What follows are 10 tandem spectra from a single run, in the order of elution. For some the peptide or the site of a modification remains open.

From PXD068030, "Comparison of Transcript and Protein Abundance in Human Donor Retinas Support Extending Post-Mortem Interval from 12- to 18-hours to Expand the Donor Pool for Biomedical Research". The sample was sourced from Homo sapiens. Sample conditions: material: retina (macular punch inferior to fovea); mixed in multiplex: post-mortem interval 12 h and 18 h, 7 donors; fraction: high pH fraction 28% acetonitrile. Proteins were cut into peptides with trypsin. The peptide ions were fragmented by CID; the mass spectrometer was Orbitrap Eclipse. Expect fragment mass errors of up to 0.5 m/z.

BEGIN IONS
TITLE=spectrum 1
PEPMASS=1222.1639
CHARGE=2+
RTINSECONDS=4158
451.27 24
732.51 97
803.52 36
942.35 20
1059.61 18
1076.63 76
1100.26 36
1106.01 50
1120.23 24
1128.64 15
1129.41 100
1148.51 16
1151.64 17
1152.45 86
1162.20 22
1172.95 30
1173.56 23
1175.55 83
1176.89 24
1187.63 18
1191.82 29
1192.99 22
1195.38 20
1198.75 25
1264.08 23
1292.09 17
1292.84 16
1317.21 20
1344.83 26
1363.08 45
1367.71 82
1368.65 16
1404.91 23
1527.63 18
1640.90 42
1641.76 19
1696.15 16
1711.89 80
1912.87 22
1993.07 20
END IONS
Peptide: [TMTpro]-IISNASC[Carbamidomethyl]TTN[Deamidated]C[Carbamidomethyl]LAPLAK[TMTpro]
Probability correct: 65%
Close rivals: [TMTpro]-IISN[Deamidated]ASC[Carbamidomethyl]TTNC[Carbamidomethyl]LAPLAK[TMTpro] [30%]
The peaks do not settle the modification site.
Assigned peaks for the first candidate: y1 451.27, y4 or b4 732.51, y5 or b5 803.52, y7-NH3 1059.61, y7 1076.63, b8 1151.64, y8 1191.82, y8 isotope 1192.99, y9 1292.84, b10 1367.71, b10 isotope 1368.65, b11 1527.63, y12 1640.90, y12 isotope 1641.76, y13 1711.89, y15 1912.87, b16 1993.07

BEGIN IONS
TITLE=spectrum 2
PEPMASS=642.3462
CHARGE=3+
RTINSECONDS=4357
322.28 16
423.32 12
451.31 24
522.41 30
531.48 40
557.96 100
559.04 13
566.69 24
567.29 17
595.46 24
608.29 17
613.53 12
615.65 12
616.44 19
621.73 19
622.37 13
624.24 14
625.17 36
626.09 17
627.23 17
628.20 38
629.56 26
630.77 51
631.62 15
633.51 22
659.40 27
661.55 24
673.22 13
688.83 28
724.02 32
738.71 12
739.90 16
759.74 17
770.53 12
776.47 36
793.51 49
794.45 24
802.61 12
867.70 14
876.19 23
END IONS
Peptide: [TMTpro]-LQIWDTAGQER[Deamidated]FR
Probability correct: 25%
Close rivals: [TMTpro]-LQLWDTAGQER[Deamidated]FR [15%]
Leucine and isoleucine cannot be told apart here.
Assigned peaks for the first candidate: y2 322.28, b6-H2O²⁺ 522.41, b6²⁺ 531.48, b7-H2O²⁺ 557.96, b8²⁺ 595.46, y4 608.29, b3 or b9²⁺ 659.40, b10²⁺ 724.02, y6 793.51, y6 isotope 794.45, b11²⁺ 802.61, b12²⁺ 876.19

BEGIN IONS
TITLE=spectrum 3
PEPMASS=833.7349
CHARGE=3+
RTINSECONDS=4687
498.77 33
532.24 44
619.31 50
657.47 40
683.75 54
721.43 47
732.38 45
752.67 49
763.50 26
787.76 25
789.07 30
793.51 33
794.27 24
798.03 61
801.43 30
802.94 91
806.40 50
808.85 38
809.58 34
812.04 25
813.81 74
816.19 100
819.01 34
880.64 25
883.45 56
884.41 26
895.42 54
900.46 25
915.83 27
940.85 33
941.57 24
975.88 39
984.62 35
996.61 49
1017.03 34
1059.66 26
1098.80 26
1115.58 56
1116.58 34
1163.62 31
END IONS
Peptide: [TMTpro]-ASEYQLN[Deamidated]DSAGYYLSDLER
Probability correct: 85%
Intensity explained: 46%
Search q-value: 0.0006
Assigned peaks: y4 532.24, y5 619.31, b9²⁺ 657.47, b11²⁺ 721.43, y6 732.38, y13²⁺ 752.67, b12²⁺ 802.94, y14²⁺ 808.85, b5 883.45, y7 895.42, b14²⁺ 940.85, b15²⁺ 984.62, b6 996.61, b17²⁺ 1098.80, y9 1115.58, y9 isotope 1116.58

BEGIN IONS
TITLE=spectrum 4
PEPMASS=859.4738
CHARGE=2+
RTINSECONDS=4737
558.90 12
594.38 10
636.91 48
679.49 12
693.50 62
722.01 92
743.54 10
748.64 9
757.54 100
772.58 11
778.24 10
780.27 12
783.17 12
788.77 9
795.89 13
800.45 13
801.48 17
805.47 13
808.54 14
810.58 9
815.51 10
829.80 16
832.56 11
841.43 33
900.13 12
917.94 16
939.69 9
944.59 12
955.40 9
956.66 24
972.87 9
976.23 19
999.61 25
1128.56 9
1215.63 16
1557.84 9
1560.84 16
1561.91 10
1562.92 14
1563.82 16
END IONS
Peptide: [TMTpro]-REPLGVC[Carbamidomethyl]VGIGAW
Probability correct: 99%
Intensity explained: 50%
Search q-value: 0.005
Assigned peaks: b7²⁺ 558.90, b9²⁺ 636.91, b10²⁺ 693.50, b11²⁺ 722.01, b12²⁺ 757.54, a4 772.58, b4 800.45, b6 956.66, y11 1128.56, b8 1215.63

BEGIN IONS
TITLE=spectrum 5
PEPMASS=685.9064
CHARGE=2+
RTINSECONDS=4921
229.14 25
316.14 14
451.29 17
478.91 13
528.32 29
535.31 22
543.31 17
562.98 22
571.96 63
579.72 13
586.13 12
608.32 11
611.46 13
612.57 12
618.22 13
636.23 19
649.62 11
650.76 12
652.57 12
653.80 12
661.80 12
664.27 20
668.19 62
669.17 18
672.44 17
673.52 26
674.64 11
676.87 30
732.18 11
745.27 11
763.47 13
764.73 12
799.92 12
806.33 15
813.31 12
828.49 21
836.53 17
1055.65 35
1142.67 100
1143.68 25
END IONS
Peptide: [TMTpro]-MVPPVQVSPL
Probability correct: 75%
Assigned peaks: y2 229.14, y3 316.14, b2 535.31, y5 543.31, parent-H2O²⁺ 676.87, b5 828.49, y8 836.53, b7 1055.65, b8 1142.67, b8 isotope 1143.68

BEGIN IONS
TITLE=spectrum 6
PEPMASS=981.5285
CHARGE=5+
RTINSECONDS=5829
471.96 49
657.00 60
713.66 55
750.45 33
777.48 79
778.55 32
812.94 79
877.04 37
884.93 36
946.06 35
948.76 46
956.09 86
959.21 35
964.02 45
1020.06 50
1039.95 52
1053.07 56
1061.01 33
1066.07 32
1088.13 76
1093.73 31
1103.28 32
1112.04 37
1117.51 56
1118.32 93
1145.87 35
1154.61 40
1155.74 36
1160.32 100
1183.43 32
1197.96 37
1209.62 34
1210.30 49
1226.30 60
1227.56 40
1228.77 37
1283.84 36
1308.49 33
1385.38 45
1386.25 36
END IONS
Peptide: [TMTpro]-LHEEEIQELQAQIQEQHVQ[Deamidated]IDVDVSK[TMTpro]PDLTAALRDVR isolated at M+1
Probability correct: 25%
Close rivals: [TMTpro]-LHEEEIQELQAQIQEQ[Deamidated]HVQIDVDVSK[TMTpro]PDLTAALRDVR isolated at M+1 [20%]; [TMTpro]-LHEEEIQELQAQIQ[Deamidated]EQHVQIDVDVSK[TMTpro]PDLTAALRDVR isolated at M+1 [20%]; [TMTpro]-LHEEEIQELQAQ[Deamidated]IQEQHVQIDVDVSK[TMTpro]PDLTAALRDVR isolated at M+1 [10%]
Assigned peaks for the first candidate: b5²⁺ 471.96, b8²⁺ 657.00, b9²⁺ 713.66, b10²⁺ 777.48, b11²⁺ 812.94, b12²⁺ 877.04, y21³⁺ 884.93, y26³⁺ 1093.73, y27³⁺ 1117.51, b7 1183.43, y29³⁺ 1197.96

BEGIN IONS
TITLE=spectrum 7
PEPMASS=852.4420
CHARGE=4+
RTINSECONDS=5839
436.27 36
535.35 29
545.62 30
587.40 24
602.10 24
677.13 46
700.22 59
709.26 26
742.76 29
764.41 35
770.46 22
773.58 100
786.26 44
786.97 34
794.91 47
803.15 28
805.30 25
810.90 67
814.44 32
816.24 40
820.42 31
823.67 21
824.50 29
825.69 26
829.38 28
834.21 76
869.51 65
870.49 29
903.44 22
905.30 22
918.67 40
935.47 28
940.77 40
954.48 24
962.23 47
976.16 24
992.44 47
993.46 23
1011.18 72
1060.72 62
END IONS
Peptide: [TMTpro]-TVPPAVPGVTFLSGGQSEEEASFN[Deamidated]LNAINR
Probability correct: 40%
Close rivals: [TMTpro]-TVPPAVPGVTFLSGGQ[Deamidated]SEEEASFNLNAINR [5%]
The peaks do not settle the modification site.
Assigned peaks for the first candidate: y5 587.40, b3 602.10, y6 700.22, b5 770.46, b6 869.51, b6 isotope 870.49, y17²⁺ 918.67, y8 or y18²⁺ 962.23

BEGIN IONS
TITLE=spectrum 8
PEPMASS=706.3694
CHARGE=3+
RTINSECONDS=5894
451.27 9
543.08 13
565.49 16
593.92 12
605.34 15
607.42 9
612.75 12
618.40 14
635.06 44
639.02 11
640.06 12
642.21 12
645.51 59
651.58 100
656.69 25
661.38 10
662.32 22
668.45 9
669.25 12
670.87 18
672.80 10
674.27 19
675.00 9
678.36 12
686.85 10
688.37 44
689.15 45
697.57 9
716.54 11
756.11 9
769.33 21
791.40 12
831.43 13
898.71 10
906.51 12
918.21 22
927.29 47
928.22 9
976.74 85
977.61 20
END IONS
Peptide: [TMTpro]-GPAVGIDLGTTYSC[Carbamidomethyl]VGVF
Probability correct: 60%
Assigned peaks: b9²⁺ 543.08, b11-H2O²⁺ 635.06, y6 or b5-H2O 668.45, y7 831.43, b15²⁺ 898.71, b16²⁺ 927.29, b17²⁺ 976.74

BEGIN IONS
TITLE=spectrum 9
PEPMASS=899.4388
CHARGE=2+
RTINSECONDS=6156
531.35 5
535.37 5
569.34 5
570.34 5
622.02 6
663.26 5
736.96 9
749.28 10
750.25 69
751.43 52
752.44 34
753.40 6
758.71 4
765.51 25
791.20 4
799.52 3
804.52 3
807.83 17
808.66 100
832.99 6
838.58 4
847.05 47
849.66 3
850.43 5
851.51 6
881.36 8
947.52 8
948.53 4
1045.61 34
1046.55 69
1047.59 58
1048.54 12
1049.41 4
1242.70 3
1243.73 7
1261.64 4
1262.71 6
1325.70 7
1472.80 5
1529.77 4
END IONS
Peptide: [TMTpro]-LISWYDNEFGYS
Probability correct: 85%
Intensity explained: 3%
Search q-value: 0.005
Assigned peaks: b2 531.35, b4 804.52, b8 1325.70, b9 1472.80, b10 1529.77

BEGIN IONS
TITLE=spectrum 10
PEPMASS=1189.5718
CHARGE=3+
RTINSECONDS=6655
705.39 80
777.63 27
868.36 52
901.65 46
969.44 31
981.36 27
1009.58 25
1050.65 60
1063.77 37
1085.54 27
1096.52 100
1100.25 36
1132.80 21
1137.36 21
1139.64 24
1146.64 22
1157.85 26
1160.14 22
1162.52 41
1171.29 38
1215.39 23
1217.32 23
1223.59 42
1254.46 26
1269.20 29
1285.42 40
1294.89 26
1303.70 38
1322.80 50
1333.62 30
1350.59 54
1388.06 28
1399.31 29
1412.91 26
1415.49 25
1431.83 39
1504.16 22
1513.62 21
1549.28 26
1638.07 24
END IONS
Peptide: [TMTpro]-ATEVPVSWESFNNGDC[Carbamidomethyl]FILDLGNNIHQW
Probability correct: 90%
Intensity explained: 44%
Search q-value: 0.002
Assigned peaks: b4 705.39, y7 868.36, y15²⁺ 901.65, b15²⁺ 969.44, y8 981.36, y9 1096.52, y19²⁺ 1132.80, a8 1146.64, b9 1303.70, y11 1322.80, y22²⁺ 1333.62, b21²⁺ 1350.59, y24²⁺ 1431.83, b25²⁺ 1549.28